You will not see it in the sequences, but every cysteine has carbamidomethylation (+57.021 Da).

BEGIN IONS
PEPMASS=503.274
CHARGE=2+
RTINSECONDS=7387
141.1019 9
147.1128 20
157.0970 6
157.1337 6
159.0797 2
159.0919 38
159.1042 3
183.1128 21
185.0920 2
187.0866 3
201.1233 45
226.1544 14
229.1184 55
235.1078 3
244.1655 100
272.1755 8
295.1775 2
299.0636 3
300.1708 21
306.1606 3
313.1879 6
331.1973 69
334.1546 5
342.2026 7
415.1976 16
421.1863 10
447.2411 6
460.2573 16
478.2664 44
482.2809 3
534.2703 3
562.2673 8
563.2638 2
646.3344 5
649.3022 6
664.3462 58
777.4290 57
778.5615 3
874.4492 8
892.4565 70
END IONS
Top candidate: IDLWFSPK (prob. 0.99)
Chemical formula: C50H72N10O12; Intensity explained: 92%; Bonds covered: 7 of 7; Observed mass: 1004.533 Da; Termini: one end was not made by the enzyme; Order taken from the database: none
Ion assignments: [(147.1128, "y1"), (157.0970, "internal SP-CO"), (159.0919, "Imm-W"), (185.0920, "internal SP"), (201.1233, "a2"), (226.1544, "y2-H2O"), (229.1184, "b2"), (235.1078, "internal FS"), (244.1655, "y2"), (272.1755, "internal LW-CO"), (300.1708, "internal LW"), (306.1606, "internal WF-CO"), (313.1879, "y3-H2O"), (331.1973, "y3"), (334.1546, "internal WF"), (342.2026, "b3"), (415.1976, "internal DLW"), (421.1863, "internal WFS"), (447.2411, "internal LWF"), (460.2573, "y4-H2O"), (478.2664, "y4"), (534.2703, "internal LWFS"), (562.2673, "internal DLWF"), (646.3344, "y5-H2O"), (664.3462, "y5"), (777.4290, "y6"), (874.4492, "y7-H2O"), (892.4565, "y7")]

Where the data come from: Experimental condition: organism: Bdellovibrio bacteriovorus; material: cells; extract: whole cell extract; method: Q Exactive, HCD, 120 min gradient. The digestion used trypsin. Fragmentation was done with HCD.